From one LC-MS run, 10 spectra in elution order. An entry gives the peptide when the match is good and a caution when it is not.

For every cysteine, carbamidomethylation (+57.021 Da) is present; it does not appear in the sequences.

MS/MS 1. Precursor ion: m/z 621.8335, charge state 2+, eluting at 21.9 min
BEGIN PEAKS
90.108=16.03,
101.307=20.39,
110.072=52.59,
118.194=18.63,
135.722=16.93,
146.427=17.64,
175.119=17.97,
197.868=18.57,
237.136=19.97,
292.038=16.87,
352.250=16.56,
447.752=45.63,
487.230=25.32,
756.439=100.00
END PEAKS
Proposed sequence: YSVHPEQVKR (0.60)
Peak annotations: y6 756.439; imm H 110.072; b4 487.230; int VH 237.136; y1 175.119

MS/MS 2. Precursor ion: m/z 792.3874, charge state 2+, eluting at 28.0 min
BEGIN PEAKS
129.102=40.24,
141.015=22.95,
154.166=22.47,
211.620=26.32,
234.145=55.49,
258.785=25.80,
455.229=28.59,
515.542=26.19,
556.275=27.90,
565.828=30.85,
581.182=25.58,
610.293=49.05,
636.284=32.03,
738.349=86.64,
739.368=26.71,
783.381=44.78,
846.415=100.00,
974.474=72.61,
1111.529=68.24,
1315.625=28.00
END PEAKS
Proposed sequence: AGTSGVHGAPLGSEESK (0.90)
Chemical formula: C65H106N20O26; Calculated mass: 1582.7587 Da; Cleavages seen: 5 of 16; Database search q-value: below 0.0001; Source protein: Transketolase (BATR1942_06975, A0ABM5LWU4); Position in protein: 256-272; Species: Bacillus atrophaeus
Peak annotations: y8 846.415; b9 738.349; y10 974.474; y11 1111.529; y2 234.145; b7 610.293; precursor-H2O++ 783.381; y1-H2O 129.102; y6 636.284; b6-H2O 455.229; y11++ 556.275

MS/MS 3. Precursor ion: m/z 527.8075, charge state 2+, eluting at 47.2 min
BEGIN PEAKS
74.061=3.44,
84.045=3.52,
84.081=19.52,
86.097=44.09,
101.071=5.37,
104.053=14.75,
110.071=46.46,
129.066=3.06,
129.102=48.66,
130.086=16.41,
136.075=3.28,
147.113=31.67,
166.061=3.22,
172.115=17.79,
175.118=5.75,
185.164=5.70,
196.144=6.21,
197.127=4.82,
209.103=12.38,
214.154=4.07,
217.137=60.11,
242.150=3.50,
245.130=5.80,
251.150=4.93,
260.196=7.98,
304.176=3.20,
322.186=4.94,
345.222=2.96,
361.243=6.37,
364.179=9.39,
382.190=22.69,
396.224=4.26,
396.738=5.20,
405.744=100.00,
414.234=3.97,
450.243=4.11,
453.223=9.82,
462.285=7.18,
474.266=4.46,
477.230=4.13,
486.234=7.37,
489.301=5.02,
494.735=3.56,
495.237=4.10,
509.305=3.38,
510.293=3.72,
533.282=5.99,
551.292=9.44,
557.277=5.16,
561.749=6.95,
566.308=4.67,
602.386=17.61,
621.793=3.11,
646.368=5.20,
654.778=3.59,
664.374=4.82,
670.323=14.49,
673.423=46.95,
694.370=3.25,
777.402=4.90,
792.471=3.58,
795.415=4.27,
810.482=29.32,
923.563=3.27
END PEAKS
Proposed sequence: MIHALQTLK (0.99)
Chemical formula: C47H83N13O12S; Calculated mass: 1053.6005 Da; Cleavages seen: 8 of 8; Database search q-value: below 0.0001; Source protein: Protease HtpX homolog (htpX, A0ABM5LVH3); Position in protein: 246-254; Species: Bacillus atrophaeus
Peak annotations: y7++ 405.744; a2 217.137; y1-H2O 129.102; y6 673.423; imm H 110.071; imm L/I 86.097; y1 147.113; y7 810.482; b3 382.190; imm K-NH3 84.081; y5 602.386; y1-NH3 130.086; imm M 104.053; int HA 209.103; b4 453.223; b3-H2O 364.179; y2 260.196; y8++ 462.285; y3 361.243; b2 245.130; imm Q 101.071; y7-H2O++ 396.738; y4 489.301; int IHA 322.186; int IH 251.150; b7-H2O 777.402; b5 566.308; b7 795.415; int HALQ 450.243; int LQ-CO 214.154; int ALQT 414.234; y7-H2O 792.471; imm Q-NH3 84.045; int LQ 242.150; imm T 74.061; y8 923.563; b6 694.370

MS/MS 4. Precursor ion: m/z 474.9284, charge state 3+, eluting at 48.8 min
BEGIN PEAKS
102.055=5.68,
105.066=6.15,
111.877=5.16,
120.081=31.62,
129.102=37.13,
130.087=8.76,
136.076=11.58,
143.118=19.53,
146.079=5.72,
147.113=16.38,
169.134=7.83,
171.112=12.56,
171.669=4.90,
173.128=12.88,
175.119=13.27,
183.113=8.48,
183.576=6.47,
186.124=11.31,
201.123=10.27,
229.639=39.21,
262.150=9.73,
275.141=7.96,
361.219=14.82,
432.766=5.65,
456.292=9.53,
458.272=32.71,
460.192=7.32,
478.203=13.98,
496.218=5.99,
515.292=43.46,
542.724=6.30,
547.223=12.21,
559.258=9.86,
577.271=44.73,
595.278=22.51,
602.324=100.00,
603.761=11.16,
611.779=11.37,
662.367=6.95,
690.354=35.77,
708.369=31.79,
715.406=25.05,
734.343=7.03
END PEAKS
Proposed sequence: EAGHTVIISGPVSR (0.99)
Chemical formula: C61H103N19O20; Calculated mass: 1421.7627 Da; Cleavages seen: 9 of 13; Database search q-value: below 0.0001; Source protein: Spore protein (BATR1942_06715, A0ABM5LWM6); Position in protein: 22-35; Species: Bacillus atrophaeus
Peak annotations: y6 602.324; b6-H2O 577.271; y5 515.292; y4++ 229.639; b7-H2O 690.354; y4 458.272; b7 708.369; y7 715.406; b6 595.278; y3 361.219; b5-H2O 478.203; y1 175.119; int TV-CO 173.128; int TV 201.123; y2 262.150; int TV-H2O 183.113; b5 496.218; a1 102.055

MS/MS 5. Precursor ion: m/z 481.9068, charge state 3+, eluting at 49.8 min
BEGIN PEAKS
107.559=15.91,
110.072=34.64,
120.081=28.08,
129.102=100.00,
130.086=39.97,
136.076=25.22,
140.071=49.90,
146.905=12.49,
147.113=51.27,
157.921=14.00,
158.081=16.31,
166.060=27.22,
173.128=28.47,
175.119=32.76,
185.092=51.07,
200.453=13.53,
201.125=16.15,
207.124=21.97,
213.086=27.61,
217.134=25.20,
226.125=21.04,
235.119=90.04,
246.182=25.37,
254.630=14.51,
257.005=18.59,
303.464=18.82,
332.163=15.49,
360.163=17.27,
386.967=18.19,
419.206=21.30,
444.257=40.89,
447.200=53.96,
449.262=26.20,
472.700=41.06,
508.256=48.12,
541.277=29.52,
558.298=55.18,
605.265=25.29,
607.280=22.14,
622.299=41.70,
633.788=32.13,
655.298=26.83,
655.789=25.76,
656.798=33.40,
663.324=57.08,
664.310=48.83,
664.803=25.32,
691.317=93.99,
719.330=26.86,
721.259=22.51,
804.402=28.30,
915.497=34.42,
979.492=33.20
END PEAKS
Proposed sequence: ETPHPFINSM[Oxidation]VR (0.90)
Chemical formula: C63H98N18O19S; Calculated mass: 1442.6976 Da; Cleavages seen: 4 of 11; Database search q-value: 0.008; Source protein: Bifunctional cytochrome P450/NADPH--P450 reductase (BATR1942_01195, A0ABN3Z921); Position in protein: 170-181; Species: Bacillus atrophaeus
Peak annotations: b6-H2O 691.317; y5-CH4SO 558.298; b4-H2O 447.200; y4 508.256; y5 622.299; y4-CH4SO 444.257; imm H 110.072; y8 979.492; y1 175.119; b7-H2O 804.402; imm F 120.081; b2-H2O 213.086; y5-NH3 605.265; y4++ 254.630

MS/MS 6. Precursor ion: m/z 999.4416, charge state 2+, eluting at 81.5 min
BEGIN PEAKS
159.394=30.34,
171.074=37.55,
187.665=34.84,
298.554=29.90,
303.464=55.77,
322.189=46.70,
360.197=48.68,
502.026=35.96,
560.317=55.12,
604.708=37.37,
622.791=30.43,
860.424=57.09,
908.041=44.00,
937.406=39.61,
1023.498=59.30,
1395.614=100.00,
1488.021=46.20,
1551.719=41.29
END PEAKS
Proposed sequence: DMEAGVENEYYHSIANR (0.90)
Chemical formula: C84H124N24O31S; Calculated mass: 1996.8585 Da; Cleavages seen: 6 of 16; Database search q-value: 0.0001; Source protein: UDP-N-acetylmuramoyl-L-alanyl-D-glutamate--2,6-diaminopimelate ligase (murE, A0ABN3Z842); Position in protein: 421-437; Species: Bacillus atrophaeus
Peak annotations: y11 1395.614; y8 1023.498; y7 860.424; y5 560.317; y3 360.197; y13 1551.719

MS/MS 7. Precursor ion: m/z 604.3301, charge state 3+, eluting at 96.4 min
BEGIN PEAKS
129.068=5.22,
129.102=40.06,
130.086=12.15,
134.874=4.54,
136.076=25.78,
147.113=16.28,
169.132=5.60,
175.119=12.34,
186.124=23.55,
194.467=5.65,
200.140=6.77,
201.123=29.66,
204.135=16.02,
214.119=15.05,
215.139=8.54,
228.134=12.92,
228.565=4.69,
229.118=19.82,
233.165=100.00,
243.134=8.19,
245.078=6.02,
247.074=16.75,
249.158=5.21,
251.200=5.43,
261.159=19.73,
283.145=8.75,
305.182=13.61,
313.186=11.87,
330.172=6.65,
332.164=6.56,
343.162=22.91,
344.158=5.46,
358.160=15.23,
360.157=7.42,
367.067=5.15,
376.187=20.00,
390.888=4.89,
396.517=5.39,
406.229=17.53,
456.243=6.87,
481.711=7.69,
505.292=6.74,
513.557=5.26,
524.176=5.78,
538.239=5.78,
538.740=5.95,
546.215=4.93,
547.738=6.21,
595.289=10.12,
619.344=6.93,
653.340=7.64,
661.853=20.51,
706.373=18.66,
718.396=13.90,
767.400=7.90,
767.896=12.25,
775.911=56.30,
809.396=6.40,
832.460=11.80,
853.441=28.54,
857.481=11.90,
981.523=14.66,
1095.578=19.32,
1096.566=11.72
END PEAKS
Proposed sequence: FIDINLNKFSNVTTGK (0.99)
Chemical formula: C82H131N21O25; Calculated mass: 1809.9625 Da; Cleavages seen: 14 of 15; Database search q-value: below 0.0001; Source protein: CTP synthase (pyrG, A0ABN3ZDM4); Position in protein: 78-93; Species: Bacillus atrophaeus
Peak annotations: a2 233.165; y14++ 775.911; y1-H2O 129.102; int VT 201.123; y8 853.441; y2-H2O 186.124; int DIN 343.162; y12++ 661.853; b3 376.187; int ID 229.118; b2 261.159; y10 1095.578; y7 706.373; y4 406.229; y1 147.113; y2 204.135; int NV 214.119; y9 981.523; y13++ 718.396; y3 305.182; int IN 228.134; y14-NH3++ isotope 767.896; y1-NH3 130.086; y15++ 832.460; y14-NH3++ 767.400; y12-NH3++ 653.340; y6 619.344; int IDIN 456.243; int IN-CO 200.140; y5 505.292

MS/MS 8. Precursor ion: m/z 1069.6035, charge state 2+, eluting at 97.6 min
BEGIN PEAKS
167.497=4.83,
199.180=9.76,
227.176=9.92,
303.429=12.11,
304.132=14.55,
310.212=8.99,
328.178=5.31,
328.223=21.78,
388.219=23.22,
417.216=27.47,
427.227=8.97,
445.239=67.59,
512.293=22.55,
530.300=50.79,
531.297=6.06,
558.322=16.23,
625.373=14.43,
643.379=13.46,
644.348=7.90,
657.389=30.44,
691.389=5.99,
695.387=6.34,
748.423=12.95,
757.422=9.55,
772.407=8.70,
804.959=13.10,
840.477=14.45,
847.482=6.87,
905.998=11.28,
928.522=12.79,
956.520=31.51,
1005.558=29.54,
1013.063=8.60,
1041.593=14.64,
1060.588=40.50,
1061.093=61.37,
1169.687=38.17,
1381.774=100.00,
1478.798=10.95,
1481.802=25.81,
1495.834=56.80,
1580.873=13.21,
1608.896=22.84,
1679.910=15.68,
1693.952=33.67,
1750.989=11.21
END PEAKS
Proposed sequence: ILTMAINPDKIRDVIGPSGK (0.99)
Chemical formula: C94H164N26O28S; Calculated mass: 2137.1929 Da; Cleavages seen: 15 of 19; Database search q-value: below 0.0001; Source protein: Polyribonucleotide nucleotidyltransferase (pnp, A0ABM5LWP3); Position in protein: 556-575; Species: Bacillus atrophaeus
Peak annotations: y13 1381.774; y5 445.239; precursor-NH3++ 1061.093; y14 1495.834; b5 530.300; precursor-H2O++ 1060.588; y11 1169.687; b15 1693.952; y18++ 956.520; y7 657.389; int LTMA 417.216; b13 1481.802; y4 388.219; y15 1608.896; b5-H2O 512.293; b3 328.223; y6 558.322; y10 1041.593; int TMA 304.132; y16++ 840.477; b6-H2O 625.373; b6 643.379; b14 1580.873; y15++ 804.959; y14++ 748.423; y9 928.522; y17++ 905.998; b16 1750.989; y14-NH3 1478.798; b2 227.176; a2 199.180; b7 757.422; b3-H2O 310.212; y5-H2O 427.227; y8 772.407; y19++ 1013.063; b15++ 847.482; y13++ 691.389

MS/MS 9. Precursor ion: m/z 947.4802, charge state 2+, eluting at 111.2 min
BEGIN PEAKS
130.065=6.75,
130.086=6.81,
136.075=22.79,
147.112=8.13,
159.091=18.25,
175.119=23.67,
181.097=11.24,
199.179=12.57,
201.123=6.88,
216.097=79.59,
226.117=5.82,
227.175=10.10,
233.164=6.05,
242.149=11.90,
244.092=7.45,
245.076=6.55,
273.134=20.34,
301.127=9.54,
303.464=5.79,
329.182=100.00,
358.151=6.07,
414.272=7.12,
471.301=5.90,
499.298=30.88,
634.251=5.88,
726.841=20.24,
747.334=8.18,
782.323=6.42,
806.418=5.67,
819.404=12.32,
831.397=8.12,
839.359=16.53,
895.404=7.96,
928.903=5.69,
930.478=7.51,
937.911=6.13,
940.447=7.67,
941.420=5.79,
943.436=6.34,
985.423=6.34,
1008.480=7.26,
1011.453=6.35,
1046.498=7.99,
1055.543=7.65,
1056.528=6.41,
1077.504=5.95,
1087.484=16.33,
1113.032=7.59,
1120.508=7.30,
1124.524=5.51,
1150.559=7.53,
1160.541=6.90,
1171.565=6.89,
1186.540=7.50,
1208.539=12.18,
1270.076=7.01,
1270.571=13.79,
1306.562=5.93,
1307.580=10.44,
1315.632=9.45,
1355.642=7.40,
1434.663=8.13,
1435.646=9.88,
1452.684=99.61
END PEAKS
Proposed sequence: SQLIPFMEELMNKGEK (0.90)
Chemical formula: C83H136N20O26S2; Calculated mass: 1892.9376 Da; Cleavages seen: 6 of 15; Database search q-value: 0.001; Source protein: UTP--glucose-1-phosphate uridylyltransferase (BATR1942_15735, A0ABM5M1Q4); Position in protein: 277-292; Species: Bacillus atrophaeus
Peak annotations: b3 329.182; y12 1452.684; b2 216.097; y12++ 726.841; int LI-CO 199.179; int QL 242.149; int LI 227.175; y12-NH3 1435.646; int PFMEEL 747.334; y1 147.112; y12-H2O 1434.663; y8-H2O 930.478; y11 1355.642; b10-NH3 1171.565; y1-NH3 130.086; y9 1077.504; int PFMEE 634.251

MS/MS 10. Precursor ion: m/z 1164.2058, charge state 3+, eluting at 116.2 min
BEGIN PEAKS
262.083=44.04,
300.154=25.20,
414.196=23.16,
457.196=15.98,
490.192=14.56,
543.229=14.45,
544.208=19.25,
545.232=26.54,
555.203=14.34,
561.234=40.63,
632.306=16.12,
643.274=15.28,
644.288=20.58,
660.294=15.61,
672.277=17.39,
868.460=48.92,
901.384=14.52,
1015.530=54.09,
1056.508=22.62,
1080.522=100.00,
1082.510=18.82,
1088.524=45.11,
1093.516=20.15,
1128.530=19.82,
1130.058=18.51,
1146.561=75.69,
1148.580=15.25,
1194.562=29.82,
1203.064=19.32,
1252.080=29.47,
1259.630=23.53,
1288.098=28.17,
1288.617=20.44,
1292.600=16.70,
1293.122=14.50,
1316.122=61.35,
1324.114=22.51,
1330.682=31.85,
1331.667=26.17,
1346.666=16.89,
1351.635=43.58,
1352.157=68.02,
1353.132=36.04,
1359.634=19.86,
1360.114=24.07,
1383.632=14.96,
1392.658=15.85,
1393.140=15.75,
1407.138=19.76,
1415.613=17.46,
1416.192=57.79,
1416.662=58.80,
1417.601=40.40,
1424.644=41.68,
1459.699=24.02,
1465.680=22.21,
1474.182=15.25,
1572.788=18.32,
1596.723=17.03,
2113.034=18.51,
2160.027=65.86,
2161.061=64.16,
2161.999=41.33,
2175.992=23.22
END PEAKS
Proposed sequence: DAINM[Oxidation]VEAGADEVPEETMLEAIMFGHEEIKR (0.90)
Chemical formula: C148H236N38O53S3; Calculated mass: 3489.6102 Da; Cleavages seen: 17 of 30; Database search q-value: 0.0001; Source protein: Polyribonucleotide nucleotidyltransferase (pnp, A0ABM5LWP3); Position in protein: 184-214; Species: Bacillus atrophaeus
Peak annotations: y18++ 1080.522; y9 1146.561; y18 2160.027; y23++ 1316.122; y8 1015.530; y7 868.460; int NM[Oxidation] 262.083; y24++ 1351.635; b5 561.234; y11 1330.682; y20++ 1194.562; y21++ 1252.080; b3 300.154; y12 1459.699; y10 1259.630; b4 414.196; y26++ 1465.680; y25-H2O++ 1407.138; b5-NH3 544.208; y19++ 1130.058; y13 1572.788; a6 632.306; b6 660.294; b6-NH3 643.274; int NM[Oxidation]VE 490.192; b5-H2O 543.229

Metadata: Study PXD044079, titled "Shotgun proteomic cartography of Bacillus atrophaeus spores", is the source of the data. Taxon: Bacillus atrophaeus ATCC 9372. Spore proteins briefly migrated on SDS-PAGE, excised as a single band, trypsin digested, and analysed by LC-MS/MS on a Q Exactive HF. Protease used: trypsin. Instrument of acquisition: Q Exactive HF.